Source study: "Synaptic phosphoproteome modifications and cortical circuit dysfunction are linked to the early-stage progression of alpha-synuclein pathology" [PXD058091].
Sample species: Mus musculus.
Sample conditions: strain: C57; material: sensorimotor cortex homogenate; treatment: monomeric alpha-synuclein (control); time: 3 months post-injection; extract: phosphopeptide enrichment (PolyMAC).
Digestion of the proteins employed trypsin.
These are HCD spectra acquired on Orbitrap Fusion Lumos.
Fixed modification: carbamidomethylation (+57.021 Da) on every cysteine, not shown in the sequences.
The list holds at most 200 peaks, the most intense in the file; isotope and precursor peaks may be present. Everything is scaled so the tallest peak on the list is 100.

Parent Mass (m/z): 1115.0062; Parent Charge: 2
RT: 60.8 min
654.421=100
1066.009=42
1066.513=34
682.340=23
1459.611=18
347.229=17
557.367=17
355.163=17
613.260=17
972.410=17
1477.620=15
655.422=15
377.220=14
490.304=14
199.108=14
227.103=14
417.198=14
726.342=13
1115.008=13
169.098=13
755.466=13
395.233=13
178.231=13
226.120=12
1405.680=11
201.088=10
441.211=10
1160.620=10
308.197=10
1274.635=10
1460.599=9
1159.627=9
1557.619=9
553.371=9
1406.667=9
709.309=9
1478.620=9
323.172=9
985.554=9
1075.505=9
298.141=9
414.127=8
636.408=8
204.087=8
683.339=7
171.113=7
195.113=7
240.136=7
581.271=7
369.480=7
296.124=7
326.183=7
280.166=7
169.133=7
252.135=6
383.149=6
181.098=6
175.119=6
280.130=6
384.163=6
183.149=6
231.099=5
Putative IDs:
1. KAGS(+79.97)DGDIMDSSTETPPISIK | very high
Modified residues: phosphorylation on S4; Formula: C89H150N23O39PS; Theoretical neutral mass: 2227.9920 Da; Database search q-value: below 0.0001; From protein: Capping protein, Arp2/3 and myosin-I linker protein 2 (Carmil2, Q3V3V9); Protein positions: 1131-1151; Taxon: Mus musculus; Residues whose order the peaks leave open: K1-I8, T13-E14, P17-I18, S19-K21
Matched peaks: 171.11 is int. TP-CO, 181.10 is int. TP-H2O, 195.11 is int. PP, 199.11 is int. TP, 231.10 is int. TE, 240.14 is b3-NH3, 308.20 is int. PPI, 326.18 is b4-H3PO4, 347.23 is y3, 441.21 is b5-H3PO4, 557.37 is y5, 613.26 is b7-H3PO4, 636.41 is y6-H2O, 654.42 is y6, 655.42 is y6 iso1, 726.34 is b8-H3PO4, 755.47 is y7, 972.41 is b10-H3PO4, 985.55 is y9, 1066.01 is prec-H3PO4^2, 1066.51 is prec-H3PO4^2 iso1, 1115.01 is prec^2, 1159.63 is y11, 1160.62 is y11 iso1, 1274.64 is y12, 1405.68 is y13, 1477.62 is b15-H3PO4, 1478.62 is b15-H3PO4 iso1